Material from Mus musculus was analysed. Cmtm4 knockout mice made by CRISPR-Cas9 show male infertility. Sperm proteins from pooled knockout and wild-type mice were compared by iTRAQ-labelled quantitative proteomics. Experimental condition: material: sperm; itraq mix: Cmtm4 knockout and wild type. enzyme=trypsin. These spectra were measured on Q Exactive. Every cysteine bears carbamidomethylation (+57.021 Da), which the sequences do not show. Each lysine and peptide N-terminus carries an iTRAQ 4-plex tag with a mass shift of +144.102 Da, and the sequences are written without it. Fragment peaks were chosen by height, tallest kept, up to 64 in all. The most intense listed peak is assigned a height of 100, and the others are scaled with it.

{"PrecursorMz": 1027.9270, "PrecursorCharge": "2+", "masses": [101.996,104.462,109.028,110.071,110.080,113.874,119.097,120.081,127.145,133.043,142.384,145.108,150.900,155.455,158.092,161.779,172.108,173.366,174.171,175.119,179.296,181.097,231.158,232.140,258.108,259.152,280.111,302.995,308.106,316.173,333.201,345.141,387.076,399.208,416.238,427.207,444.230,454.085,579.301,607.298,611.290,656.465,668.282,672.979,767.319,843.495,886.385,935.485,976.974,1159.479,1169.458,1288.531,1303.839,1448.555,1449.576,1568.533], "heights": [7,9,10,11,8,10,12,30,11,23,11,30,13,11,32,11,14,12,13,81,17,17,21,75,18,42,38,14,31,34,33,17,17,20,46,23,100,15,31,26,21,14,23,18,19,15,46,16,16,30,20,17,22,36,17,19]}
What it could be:
- NGQYCESGEAFCFEGR, 99%
Modifications: only the fixed ones
Molecular formula: C83[13C]3H123N24[15N]O30S2
Theoretical neutral mass: 2053.8380 Da
Cleavages seen: 10 of 15
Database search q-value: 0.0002
Measured neutral mass: 2053.839 Da
Order not shown by the fragments: S7-E9, A10-F11, C12-E14
Ion assignments: Imm-F = 120.081 | Imm-C(cam) = 133.043 | cleaved tag = 145.108 | y1-NH3 = 158.092 | y1 = 175.119 | a1 = 231.158 | y2 = 232.140 | internal GEA = 258.108 | b1 = 259.152 | internal FC-CO = 280.111 | internal FC = 308.106 | b2 = 316.173 | internal SGEA = 345.141 | a3 = 416.238 | b3-NH3 = 427.207 | b3 = 444.230 | a4 = 579.301 | b4 = 607.298 | y5 = 668.282 | b5 = 767.319 | y7 = 886.385 | y10 = 1159.479 | b9 = 1169.458 | y11 = 1288.531 | y12 = 1448.555